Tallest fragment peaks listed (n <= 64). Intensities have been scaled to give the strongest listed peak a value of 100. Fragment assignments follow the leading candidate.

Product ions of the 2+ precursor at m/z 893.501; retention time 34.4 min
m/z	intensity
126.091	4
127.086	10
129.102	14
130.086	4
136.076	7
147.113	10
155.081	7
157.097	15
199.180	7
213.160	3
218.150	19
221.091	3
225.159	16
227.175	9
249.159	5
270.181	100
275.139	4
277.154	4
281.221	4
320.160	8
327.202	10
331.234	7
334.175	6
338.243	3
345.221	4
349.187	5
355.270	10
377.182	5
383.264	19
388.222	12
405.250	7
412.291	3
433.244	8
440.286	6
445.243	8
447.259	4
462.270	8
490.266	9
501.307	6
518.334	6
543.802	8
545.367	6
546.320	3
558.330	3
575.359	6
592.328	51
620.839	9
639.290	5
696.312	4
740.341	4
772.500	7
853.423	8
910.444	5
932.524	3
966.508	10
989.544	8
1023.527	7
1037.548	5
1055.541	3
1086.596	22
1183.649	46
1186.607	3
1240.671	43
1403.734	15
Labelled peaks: y1 147.113, y2 218.150, y3 331.234, y5 545.367, y8 932.524, y9 989.544, y10 1086.596, y10++ 543.802, y11 1183.649, y11++ 592.328, y12 1240.671, y12++ 620.839, y13 1403.734, b2 157.097, b3 270.181, b4 383.264, y1-NH3 130.086, a2 129.102, a4 355.270, int GP-CO 127.086, int GP 155.081, int LL-CO 199.180, int VL 213.160, int YG 221.091, int LL 227.175, int LY-CO 249.159, int LY 277.154, int LYG 334.175, int LLYG 447.259, int PPGC[Carbamidomethyl]GK[Acetyl] 639.290, imm(K(ac)-NH3) 126.091, imm(Y) 136.076
Call: GVLLYGPPGC[Carbamidomethyl]GK[Acetyl]TLIAK
Assignment confidence: 99%
Matched intensity: 71%; Source protein: Proteasome-associated ATPase (arc, Q9RJ58); Location: 268-284; Observed mass: 1784.987 Da; Stretches of unproven order: G1-V2, C10-K12, T13-L14

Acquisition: Taxon: Streptomyces coelicolor. The study maps lysine acetylation and succinylation in Streptomyces coelicolor and tests how deleting the sirtuin-type deacylases CobB1 and CobB2 changes them. Wild type was profiled for the acetylome, and wild type, ∆SccobB1 and ∆SccobB2 were quantified in three biological replicates after antibody enrichment of acetylated or succinylated peptides. Mycelium from TSB with 50 mM glucose was lysed in urea buffer with deacetylase inhibitors, TCA-precipitated and trypsin-digested. Acetyl- or succinyl-lysine peptides were enriched with antibody beads and run by nanoLC-MS/MS, data-dependent top 20, on a Q Exactive Orbitrap. The sample: strain: M145; material: mycelium cells; medium: TSB with 50 mM glucose; time: log phase, 2 days. The digesting enzyme was trypsin. These are HCD spectra acquired on Q Exactive HF-X.